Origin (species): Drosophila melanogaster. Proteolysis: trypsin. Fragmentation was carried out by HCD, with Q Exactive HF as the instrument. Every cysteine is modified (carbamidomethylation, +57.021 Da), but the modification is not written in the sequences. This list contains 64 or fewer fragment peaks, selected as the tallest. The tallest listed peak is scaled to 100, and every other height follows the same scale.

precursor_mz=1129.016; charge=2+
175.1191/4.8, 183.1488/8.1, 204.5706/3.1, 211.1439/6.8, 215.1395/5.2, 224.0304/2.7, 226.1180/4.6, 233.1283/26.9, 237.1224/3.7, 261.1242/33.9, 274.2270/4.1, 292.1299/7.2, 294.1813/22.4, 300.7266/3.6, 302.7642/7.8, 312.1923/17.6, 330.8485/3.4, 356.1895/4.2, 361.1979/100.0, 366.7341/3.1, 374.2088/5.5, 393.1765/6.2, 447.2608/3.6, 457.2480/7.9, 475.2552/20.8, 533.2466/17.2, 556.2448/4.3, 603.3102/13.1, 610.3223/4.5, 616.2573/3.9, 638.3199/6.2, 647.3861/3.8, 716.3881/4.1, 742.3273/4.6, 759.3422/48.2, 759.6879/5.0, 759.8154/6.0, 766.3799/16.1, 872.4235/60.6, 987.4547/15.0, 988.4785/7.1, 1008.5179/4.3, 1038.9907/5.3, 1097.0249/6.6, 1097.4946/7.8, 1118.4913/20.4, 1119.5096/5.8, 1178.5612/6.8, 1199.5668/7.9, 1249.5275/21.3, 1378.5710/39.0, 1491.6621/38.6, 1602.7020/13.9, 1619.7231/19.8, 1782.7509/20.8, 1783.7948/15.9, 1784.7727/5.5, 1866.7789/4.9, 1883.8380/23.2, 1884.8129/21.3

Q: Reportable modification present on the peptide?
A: No reportable modification.

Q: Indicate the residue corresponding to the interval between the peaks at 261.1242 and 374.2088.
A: Gap of 113.0846 observed, consistent with residue mass 113.0841 for leucine or isoleucine (L/I).

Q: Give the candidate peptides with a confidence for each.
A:
  YPITYQIEMMDLPEGDWR (prob. 99%)

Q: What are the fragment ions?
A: 175.1191 y1, 183.1488 internal PI-CO, 211.1439 internal PI, 215.1395 internal IT, 233.1283 a2, 261.1242 b2, 292.1299 internal YQ, 294.1813 internal PIT-H2O, 312.1923 internal PIT, 361.1979 y2, 374.2088 b3, 393.1765 internal TYQ, 447.2608 a4, 457.2480 b4-H2O, 475.2552 b4, 533.2466 y4, 603.3102 internal PITYQ, 610.3223 a5, 616.2573 y10-H2O²⁺, 638.3199 b5, 759.3422 y6, 766.3799 b6, 872.4235 y7, 987.4547 y8, 1008.5179 b8, 1118.4913 y9, 1249.5275 y10, 1378.5710 y11, 1491.6621 y12, 1602.7020 y13-NH3, 1619.7231 y13, 1883.8380 y15

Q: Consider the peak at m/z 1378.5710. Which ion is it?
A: What appears at m/z 1378.5710 is y11, namely the last 11 residues (EMMDLPEGDWR), charge 1+.

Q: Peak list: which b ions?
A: b2, b3, b4, b5, b6 and b8.

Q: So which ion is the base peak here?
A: m/z 361.1979 represents y2, namely the last 2 residues (WR), charge 1+.

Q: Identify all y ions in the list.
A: y1, y2, y4, y6, y7, y8, y9, y10, y11, y12, y13 and y15.